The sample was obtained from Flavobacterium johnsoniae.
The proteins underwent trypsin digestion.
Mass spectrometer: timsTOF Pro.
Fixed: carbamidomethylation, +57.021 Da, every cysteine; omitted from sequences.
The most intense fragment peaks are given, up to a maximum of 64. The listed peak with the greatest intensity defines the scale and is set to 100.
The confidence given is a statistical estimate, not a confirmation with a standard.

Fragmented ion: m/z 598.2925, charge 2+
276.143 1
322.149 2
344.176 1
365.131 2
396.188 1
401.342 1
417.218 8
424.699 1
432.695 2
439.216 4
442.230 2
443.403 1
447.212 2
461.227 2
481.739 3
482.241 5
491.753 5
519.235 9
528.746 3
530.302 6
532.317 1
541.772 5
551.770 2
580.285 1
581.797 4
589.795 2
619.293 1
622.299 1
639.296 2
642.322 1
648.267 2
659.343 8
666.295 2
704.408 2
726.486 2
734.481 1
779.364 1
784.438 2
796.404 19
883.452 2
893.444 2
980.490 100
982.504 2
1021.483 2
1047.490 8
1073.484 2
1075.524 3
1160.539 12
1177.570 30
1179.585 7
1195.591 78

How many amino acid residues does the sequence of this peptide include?
11 residues in total.

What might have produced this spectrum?
NTPSHEIGNAR
Match probability: 99%
Next best: none found

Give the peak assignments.
322.149 internal-PSH | 417.218 y4 | 442.230 y8++ | 481.739 y9-H2O++ | 482.241 y9-NH3++ | 519.235 b5-H2O | 530.302 y5 | 642.322 y6-NH3 | 648.267 b6-H2O | 659.343 y6 | 666.295 b6 | 779.364 b7 | 796.404 y7 | 883.452 y8 | 980.490 y9 | 1021.483 b10

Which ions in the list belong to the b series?
b6, b7 and b10.

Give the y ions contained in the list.
y4, y5, y6, y7, y8 and y9.

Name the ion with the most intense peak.
The m/z 980.490 peak is y9, meaning the last 9 residues (PSHEIGNAR), charge 1+.